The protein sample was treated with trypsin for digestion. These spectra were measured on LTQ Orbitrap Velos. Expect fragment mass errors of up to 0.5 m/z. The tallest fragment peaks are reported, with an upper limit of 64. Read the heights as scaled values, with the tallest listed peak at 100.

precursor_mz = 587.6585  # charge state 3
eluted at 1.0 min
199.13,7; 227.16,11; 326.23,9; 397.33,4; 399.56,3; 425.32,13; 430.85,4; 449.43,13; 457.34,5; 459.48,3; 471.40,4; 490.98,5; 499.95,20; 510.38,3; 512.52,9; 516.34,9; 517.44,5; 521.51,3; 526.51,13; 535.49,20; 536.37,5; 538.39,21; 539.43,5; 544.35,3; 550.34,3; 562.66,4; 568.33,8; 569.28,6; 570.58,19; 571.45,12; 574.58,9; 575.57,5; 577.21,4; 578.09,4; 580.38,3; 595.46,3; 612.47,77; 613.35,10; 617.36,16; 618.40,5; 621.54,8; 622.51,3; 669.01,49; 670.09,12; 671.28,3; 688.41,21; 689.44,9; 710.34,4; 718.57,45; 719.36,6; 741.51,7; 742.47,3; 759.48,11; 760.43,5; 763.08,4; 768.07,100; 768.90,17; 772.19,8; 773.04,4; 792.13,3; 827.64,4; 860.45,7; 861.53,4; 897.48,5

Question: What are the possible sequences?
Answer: LLVVIGPC[+57.0215]SIHDPAAAK
How sure: 99%
Close rivals: -

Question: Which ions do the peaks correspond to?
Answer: 457.34 y5, 535.49 y10++, 612.47 y12++, 669.01 y13++, 718.57 y14++, 768.07 y15++, 512.52 y15+++, 227.16 b2, 326.23 b3, 425.32 b4, 538.39 b5, 199.13 a2, 539.43 b5 isotope

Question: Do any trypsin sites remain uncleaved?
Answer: No.